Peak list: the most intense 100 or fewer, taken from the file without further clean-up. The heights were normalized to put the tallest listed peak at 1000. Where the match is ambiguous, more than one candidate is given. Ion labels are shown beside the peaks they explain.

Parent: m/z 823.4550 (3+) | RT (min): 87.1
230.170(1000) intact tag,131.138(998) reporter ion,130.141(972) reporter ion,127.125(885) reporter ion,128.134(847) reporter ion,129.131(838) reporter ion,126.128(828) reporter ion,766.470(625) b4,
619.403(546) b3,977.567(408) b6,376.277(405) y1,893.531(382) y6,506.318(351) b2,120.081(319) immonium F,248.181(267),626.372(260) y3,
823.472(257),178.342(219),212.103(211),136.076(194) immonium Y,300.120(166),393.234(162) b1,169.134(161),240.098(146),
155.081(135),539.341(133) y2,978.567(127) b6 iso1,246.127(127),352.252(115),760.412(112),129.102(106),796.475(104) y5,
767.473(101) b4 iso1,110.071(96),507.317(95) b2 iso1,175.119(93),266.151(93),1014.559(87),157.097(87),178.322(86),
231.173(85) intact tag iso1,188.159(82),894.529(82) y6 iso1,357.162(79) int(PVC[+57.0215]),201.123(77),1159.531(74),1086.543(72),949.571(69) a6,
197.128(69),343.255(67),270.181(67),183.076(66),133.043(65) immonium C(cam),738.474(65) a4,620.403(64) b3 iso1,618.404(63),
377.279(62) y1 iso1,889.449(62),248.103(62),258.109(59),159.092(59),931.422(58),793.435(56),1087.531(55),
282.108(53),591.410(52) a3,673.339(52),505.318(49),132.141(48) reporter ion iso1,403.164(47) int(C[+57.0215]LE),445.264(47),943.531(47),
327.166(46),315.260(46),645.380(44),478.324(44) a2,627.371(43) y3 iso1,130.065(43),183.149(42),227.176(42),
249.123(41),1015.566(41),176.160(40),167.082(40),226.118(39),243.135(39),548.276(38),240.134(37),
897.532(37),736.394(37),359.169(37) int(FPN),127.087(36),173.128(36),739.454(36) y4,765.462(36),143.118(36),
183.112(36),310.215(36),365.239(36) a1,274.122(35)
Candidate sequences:
1) [+229.1629]-YLIFPNPVC[+57.0215]LEPGISYK[+229.1629] [probable, 90%]
Formula: C112[13C]8H184N22[15N]2O29S | Share of listed intensity explained: 71% | Bonds covered: 11 of 16 | Protein: Laminin subunit beta-2 (LAMB2, P55268) | Protein positions: 674-690 | Species: Homo sapiens

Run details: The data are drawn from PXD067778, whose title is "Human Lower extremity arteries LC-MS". Sample: Homo sapiens. Sample conditions: material: lower extremity artery. Proteins were digested with trypsin. Instrument = TripleTOF 5600; fragmentation = HCD.